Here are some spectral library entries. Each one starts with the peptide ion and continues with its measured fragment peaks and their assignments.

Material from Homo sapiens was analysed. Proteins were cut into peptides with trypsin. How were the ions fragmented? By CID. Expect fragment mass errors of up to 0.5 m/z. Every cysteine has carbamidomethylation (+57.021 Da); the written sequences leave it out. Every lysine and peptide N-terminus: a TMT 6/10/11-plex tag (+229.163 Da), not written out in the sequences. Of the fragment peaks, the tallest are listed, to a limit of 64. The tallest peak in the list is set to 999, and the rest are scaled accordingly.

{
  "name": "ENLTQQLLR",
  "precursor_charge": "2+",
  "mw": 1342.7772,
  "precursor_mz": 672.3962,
  "mass": [230.2,315.2,331.2,343.2,359.2,376.2,400.2,416.3,420.6,426.2,444.3,463.5,473.2,474.4,477.3,513.3,529.0,534.9,545.4,558.0,559.3,563.4,586.2,598.9,612.8,620.0,620.8,628.4,629.4,639.7,640.4,642.1,644.3,646.0,650.5,654.4,657.4,660.6,663.6,666.3,686.3,687.4,703.3,752.0,758.3,791.3,792.3,815.3,820.5,871.3,892.2,921.3,929.3,943.4,985.5,1056.5,1068.4,1094.4,1169.5,1185.6,1186.6,1187.5,1188.6,1189.6],
  "abundance": [201,119,52,350,149,139,226,134,65,47,999,61,91,126,48,206,54,127,46,65,59,233,116,147,162,56,48,184,77,83,874,77,161,103,174,352,78,83,444,52,119,95,53,53,94,168,49,58,52,52,118,51,99,114,212,131,55,48,103,71,113,90,119,121],
  "ann": ["","","a1","","b1","","","","","","","","b2","","","","","","","","","","b3","","","","","","","","","","","","","","y5","","prec-H2O++","","","","","","y6","","","b5","","","","","","b6","y8","b7","","","b8","","","","",""]
}
Match confidence: 99%